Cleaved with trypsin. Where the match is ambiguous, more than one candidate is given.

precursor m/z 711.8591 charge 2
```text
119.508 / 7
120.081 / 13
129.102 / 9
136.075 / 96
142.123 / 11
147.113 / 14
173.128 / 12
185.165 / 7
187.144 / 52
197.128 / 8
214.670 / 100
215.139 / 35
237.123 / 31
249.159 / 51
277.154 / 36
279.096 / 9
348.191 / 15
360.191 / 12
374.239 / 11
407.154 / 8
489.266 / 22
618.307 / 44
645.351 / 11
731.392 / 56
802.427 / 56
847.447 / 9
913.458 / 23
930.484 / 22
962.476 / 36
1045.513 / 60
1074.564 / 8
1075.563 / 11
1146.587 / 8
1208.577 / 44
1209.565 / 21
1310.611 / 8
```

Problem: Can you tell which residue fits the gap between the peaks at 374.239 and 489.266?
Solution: A difference of 115.027 is observed; it matches aspartate (D), residue mass 115.027.

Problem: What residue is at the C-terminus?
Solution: K, lysine.

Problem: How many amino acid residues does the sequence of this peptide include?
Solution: Residue count: 12.

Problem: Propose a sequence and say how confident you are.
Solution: LTYDQALEDNIK
Confidence in the match: 0.99

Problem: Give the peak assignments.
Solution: 129.102 = y1-H2O | 136.075 = imm Y | 147.113 = y1 | 187.144 = a2 | 197.128 = b2-H2O | 215.139 = b2 | 279.096 = int. YD | 360.191 = b3-H2O | 374.239 = y3 | 407.154 = int. YDQ | 489.266 = y4 | 618.307 = y5 | 731.392 = y6 | 802.427 = y7 | 913.458 = y8-NH3 | 930.484 = y8 | 1045.513 = y9 | 1208.577 = y10

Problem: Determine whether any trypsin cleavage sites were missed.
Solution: None.

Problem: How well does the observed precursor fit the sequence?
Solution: Computed m/z 711.8592, giving -0.1 ppm error.